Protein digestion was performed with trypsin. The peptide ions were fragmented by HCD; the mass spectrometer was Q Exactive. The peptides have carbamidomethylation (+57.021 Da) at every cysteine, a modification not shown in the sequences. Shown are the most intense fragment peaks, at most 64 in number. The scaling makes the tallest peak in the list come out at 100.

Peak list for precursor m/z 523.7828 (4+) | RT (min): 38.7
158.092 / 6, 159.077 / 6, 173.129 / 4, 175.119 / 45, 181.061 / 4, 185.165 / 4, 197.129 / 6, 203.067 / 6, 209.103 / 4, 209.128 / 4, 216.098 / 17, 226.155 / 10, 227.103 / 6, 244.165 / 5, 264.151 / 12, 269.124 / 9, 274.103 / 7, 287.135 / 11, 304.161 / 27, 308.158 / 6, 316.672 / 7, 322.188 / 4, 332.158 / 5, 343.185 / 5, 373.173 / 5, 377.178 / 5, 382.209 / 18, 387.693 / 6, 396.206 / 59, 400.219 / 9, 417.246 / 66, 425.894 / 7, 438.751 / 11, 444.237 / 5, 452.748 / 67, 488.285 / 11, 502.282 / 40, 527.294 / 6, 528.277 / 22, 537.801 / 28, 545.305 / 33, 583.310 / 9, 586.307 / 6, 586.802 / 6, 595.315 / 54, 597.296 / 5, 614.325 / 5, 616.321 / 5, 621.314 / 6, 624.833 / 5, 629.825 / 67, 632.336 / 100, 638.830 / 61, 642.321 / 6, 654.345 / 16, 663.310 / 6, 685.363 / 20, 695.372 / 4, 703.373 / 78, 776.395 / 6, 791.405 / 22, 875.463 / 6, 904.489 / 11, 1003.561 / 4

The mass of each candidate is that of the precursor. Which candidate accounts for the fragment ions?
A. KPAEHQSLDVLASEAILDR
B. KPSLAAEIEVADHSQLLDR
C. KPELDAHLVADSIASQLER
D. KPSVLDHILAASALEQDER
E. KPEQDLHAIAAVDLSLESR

Answer: C
Match counts for b and y ions: 2 for A, 2 for B, 21 for C, 3 for D and 2 for E.

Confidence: firm
Fragment annotation:
- y(1), 175.119
- y(2), 304.161
- y(3), 417.246
- y(3)(2+), 209.128
- y(4), 545.305
- y(5), 632.336
- y(5)(2+), 316.672
- y(6), 703.373
- b(2), 226.155
- b(5), 583.310
- b(6), 654.345
- b(7), 791.405
- b(7)(2+), 396.206
- b(8), 904.489
- b(8)(2+), 452.748
- b(9), 1003.561
- b(9)(2+), 502.282
- b(10)(2+), 537.801
- b(11)(2+), 595.315
- b(12)(2+), 638.830
- b(13)(2+), 695.372
- y(1)-NH3, 158.092
- y(2)-NH3, 287.135
- y(3)-NH3, 400.219
- y(4)-H2O, 527.294
- y(4)-NH3, 528.277
- y(4)-H2O(2+), 264.151
- y(5)-H2O, 614.325
- y(5)-NH3(2+), 308.158
- y(6)-H2O, 685.363
- y(6)-H2O(2+), 343.185
- b(7)-NH3(2+), 387.693
- b(8)-NH3(2+), 444.237
- b(11)-H2O(2+), 586.307
- b(11)-NH3(2+), 586.802
- b(12)-H2O(2+), 629.825
- internal AS, 159.077
- internal DS, 203.067
- internal AH, 209.103
- internal SQ, 216.098
- internal PE, 227.103
- internal ADS, 274.103
- internal AHL, 322.188
- internal VADS, 373.173
- internal PELDAH, 663.310